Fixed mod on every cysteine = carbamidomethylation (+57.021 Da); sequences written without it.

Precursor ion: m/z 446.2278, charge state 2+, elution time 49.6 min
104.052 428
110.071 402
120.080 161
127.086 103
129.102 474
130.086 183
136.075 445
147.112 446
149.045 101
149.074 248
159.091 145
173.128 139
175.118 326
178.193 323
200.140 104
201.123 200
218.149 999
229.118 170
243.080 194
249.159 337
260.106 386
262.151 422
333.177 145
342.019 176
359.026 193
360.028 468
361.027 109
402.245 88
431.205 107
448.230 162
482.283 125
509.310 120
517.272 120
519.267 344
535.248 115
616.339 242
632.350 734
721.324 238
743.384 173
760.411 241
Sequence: MQIAWSR, very high, 98%
Precursor error: -2.5 ppm; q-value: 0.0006; Protein: Plasminogen receptor (KT) (PLGRKT, Q9HBL7); Location: 45-51; Protein's organism: Homo sapiens; Neutral mass: 890.441 Da; Peptide ends: one end was not made by the enzyme
Fragment annotation: 175.118 [y1 +R]; 262.151 [y2 +S]; 448.230 [y3 +W]; 519.267 [y4 +A]; 632.350 [y5 +I]; 760.411 [y6 +Q]; 260.106 [b2 +MQ]; 431.205 [y3-17]; 743.384 [y6-17]; 243.080 [b2-17]; 104.052 [Imm-M]; 159.091 [Imm-W]

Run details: Sample from Homo sapiens. Experimental condition: material: retinal pigment epithelium, organelle-enriched fraction; clinical group: early AMD (Minnesota Grading System stage 2). Cleaved with trypsin. The mass spectrometer used for acquisition was Orbitrap Fusion Lumos.